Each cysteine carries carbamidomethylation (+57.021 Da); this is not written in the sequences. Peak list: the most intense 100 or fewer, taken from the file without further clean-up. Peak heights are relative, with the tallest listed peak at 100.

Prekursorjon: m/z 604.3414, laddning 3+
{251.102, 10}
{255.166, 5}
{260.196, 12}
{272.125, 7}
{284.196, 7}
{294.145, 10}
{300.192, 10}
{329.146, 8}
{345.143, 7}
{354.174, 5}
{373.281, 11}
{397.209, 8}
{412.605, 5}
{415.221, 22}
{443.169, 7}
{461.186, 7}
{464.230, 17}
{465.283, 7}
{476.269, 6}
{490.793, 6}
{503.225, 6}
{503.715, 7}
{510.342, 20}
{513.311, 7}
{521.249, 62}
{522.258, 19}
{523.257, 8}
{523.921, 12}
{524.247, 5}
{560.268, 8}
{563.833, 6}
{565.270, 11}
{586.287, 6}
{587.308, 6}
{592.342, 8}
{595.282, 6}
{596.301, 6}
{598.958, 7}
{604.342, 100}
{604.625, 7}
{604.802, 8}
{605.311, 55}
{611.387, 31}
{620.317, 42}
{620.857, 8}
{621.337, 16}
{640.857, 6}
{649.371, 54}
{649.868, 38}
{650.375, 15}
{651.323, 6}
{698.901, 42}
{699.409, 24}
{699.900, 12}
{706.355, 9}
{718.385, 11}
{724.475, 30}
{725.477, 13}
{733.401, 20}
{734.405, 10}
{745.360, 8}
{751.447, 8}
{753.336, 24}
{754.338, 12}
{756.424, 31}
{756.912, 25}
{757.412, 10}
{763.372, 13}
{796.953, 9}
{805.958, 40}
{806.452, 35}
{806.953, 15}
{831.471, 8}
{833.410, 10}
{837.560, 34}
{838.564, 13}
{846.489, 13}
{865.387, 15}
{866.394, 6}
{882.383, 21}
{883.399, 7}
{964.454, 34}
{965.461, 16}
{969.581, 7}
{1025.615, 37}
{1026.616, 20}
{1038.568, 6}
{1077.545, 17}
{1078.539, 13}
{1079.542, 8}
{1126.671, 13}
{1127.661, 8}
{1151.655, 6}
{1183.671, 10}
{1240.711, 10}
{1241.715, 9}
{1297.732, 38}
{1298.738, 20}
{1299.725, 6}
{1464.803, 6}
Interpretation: SIVDVGGGTGMLLTHILK
Confidence: 99%
Formula: C80H139N21O24S; Calculated mass: 1810.0023 Da; Precursor error: +0.1 ppm; Backbone bonds with an ion: 14 of 17; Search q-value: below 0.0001; Precursor neutral mass: 1810.002 Da
Fragment annotation:
260.196  y2
272.125  int. DVG
300.192  b3
329.146  int. DVGG
373.281  y3
397.209  b4-H2O
415.221  b4
465.283  int. LLTH
510.342  y4
513.311  y9^2+
563.833  y10^2+
592.342  y11^2+
604.342  p^3+
611.387  y5
620.857  y12^2+
640.857  y13-NH3^2+
649.371  y13^2+
649.868  y13^2+ isotope
650.375  y13^2+ 2nd isotope
698.901  y14^2+
699.409  y14^2+ isotope
724.475  y6
725.477  y6 isotope
756.424  y15^2+
796.953  y16-H2O^2+
805.958  y16^2+
837.560  y7
838.564  y7 isotope
1025.615  y9
1026.616  y9 isotope
1126.671  y10
1183.671  y11
1240.711  y12
1241.715  y12 isotope
1297.732  y13
1298.738  y13 isotope

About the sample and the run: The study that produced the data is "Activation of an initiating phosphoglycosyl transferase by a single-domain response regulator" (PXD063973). Species: Myxococcus xanthus DK 1622. Recorded for this sample: strain: DK1622 background; material: cells. The protease here was trypsin. Spectra were recorded on Orbitrap Exploris 480 using HCD fragmentation.